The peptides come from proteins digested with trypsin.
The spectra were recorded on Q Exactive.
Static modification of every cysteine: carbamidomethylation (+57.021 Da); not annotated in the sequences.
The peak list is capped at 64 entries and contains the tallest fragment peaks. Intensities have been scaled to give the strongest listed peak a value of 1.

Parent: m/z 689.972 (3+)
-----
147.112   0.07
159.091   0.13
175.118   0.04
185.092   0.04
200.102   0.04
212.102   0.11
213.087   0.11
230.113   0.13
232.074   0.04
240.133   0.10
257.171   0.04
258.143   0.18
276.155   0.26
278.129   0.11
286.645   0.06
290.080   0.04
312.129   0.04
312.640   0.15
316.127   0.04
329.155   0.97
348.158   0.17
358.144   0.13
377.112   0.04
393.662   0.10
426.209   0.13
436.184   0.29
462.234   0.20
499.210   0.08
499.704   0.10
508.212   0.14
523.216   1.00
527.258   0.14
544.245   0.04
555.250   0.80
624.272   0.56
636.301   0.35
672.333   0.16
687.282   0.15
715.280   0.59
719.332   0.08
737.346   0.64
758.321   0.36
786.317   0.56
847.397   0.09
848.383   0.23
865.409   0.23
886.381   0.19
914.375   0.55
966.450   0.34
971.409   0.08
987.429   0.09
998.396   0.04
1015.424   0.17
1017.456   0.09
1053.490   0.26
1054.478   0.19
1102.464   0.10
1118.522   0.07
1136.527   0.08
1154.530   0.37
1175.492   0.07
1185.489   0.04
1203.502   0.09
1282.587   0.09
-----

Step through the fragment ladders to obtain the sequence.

The neutral mass calculated from the precursor m/z 689.972 and charge 3+ is 2066.894 Da.

y ions, from the C-terminus, starting at water plus a proton (19.018):
y1 147.112: +128.094 = K
y2 276.155: +129.043 = E
y3 436.184: +160.029 = C(+57.02)
y4 523.216: +87.032 = S
y5 636.301: +113.085 = L/I
y6 737.346: +101.045 = T
y7 865.409: +128.063 = Q
y8 966.450: +101.041 = T
y9 1053.490: +87.040 = S
y10 1154.530: +101.040 = T
y11 1282.587: +128.057 = Q
Spacing between the final y ion and MH+: 785.31 = a gap of unknown composition

b series, read from the N-terminus, starting from a proton (1.007):
b? 329.155: +328.148 = a gap of unknown composition
b? 426.209: +97.054 = P
b? 555.250: +129.041 = E
b? 715.280: +160.030 = C(+57.02)
b? 786.317: +71.037 = A
b? 914.375: +128.058 = Q
b? 1015.424: +101.049 = T
b? 1102.464: +87.040 = S
b? 1203.502: +101.038 = T

What the steps support is (328.148 Da)PECAQTSTQTLSCEK; they leave the rest open. I and L are not distinguished.

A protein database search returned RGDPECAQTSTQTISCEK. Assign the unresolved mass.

328.148: RGD, 328.150 by calculation
Calculated mass 2066.900 Da; observed 2066.894 Da.

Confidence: 0.99
What each peak is:
147.112	y1+
185.092	int. DP-CO
200.102	int. AQ
212.102	int. QT-H2O
213.087	int. DP
230.113	int. QT
232.074	int. CA
258.143	y2-H2O+
276.155	y2+
278.129	b5++
290.080	int. EC
312.129	b3-NH3+
329.155	b3+
358.144	b6++
377.112	int. SCE
393.662	b7++
426.209	b4+
436.184	y3+
499.210	b9-H2O++
499.704	b9-NH3++
508.212	b9++
523.216	y4+
527.258	a5+
555.250	b5+
636.301	y5+
687.282	a6+
715.280	b6+
719.332	y6-H2O+
737.346	y6+
758.321	a7+
786.317	b7+
847.397	y7-H2O+
848.383	y7-NH3+
865.409	y7+
886.381	a8+
914.375	b8+
966.450	y8+
987.429	a9+
998.396	b9-NH3+
1015.424	b9+
1053.490	y9+
1102.464	b10+
1136.527	y10-H2O+
1154.530	y10+
1185.489	b11-H2O+
1203.502	b11+
1282.587	y11+